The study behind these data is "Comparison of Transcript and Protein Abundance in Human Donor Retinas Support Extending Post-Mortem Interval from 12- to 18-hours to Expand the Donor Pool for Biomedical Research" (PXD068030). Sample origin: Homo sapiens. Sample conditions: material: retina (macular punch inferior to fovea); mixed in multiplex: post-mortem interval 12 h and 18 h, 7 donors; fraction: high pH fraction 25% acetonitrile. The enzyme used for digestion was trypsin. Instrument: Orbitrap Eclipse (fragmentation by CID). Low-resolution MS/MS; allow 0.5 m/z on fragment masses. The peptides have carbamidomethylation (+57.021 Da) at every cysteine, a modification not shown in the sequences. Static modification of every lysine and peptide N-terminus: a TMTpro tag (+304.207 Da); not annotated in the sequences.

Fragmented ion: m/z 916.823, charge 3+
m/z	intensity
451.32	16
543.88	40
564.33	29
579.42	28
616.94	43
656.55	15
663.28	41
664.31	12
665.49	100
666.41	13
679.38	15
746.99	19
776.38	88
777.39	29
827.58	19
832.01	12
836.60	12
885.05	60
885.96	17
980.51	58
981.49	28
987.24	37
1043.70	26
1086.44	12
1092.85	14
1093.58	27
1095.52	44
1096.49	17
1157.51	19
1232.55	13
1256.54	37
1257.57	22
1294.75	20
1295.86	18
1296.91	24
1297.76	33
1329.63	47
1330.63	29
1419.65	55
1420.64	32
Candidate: NEDIPNVAVYPHN[Deamidated]GMIDLK
Estimated confidence: 98%
Chemical formula: C110[13C]14H196N26[15N]4O37S; Theoretical neutral mass: 2747.4449 Da; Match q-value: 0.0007; Source protein: Sodium/potassium-transporting ATPase subunit beta-3 (ATP1B3, P54709); Organism: Homo sapiens; Residues whose order the peaks leave open: N1-D3, P5-V7, G14-I16
Explained peaks:
451.32: y_1
543.88: b_7^2
564.33: y_2
579.42: b_8^2
616.94: y_8^2
663.28: b_3
664.31: b_3 isotope
665.49: y_9^2
679.38: y_3
746.99: y_10^2
776.38: b_4
777.39: b_4 isotope
827.58: b_12^2
832.01: y_12^2
885.05: b_13^2
980.51: y_6
981.49: y_6 isotope
987.24: y_15^2
1043.70: y_16^2
1086.44: b_7
1092.85: b_17^2
1095.52: y_7
1096.49: y_7 isotope
1157.51: b_8
1232.55: y_8
1256.54: b_9
1257.57: b_9 isotope
1329.63: y_9
1330.63: y_9 isotope
1419.65: b_10
1420.64: b_10 isotope